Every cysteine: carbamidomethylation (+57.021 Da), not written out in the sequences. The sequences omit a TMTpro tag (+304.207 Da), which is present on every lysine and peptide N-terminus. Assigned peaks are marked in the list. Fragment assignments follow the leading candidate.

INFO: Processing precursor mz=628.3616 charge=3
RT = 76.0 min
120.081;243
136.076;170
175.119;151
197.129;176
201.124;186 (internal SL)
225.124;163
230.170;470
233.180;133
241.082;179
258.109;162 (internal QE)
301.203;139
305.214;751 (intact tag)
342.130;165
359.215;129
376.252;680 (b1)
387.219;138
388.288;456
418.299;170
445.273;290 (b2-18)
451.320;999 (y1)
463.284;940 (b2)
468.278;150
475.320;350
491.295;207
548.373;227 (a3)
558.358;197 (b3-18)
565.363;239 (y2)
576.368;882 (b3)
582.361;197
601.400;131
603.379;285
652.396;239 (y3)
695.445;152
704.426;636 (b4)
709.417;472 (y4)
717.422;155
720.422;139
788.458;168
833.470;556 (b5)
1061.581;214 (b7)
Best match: ASLQELDLGSNK, firm
Modifications: only the fixed ones | Molecular formula: C69[13C]14H141N17[15N]4O27 | Measured neutral mass: 1882.063 Da | Order not shown by the fragments: L6-D7

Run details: The sample material stems from Rattus norvegicus. Sample conditions: strain: Wistar (RjHan:WI), male; material: liver; fraction: 1. The digesting enzyme was trypsin. Data were collected with HCD fragmentation on Q Exactive HF.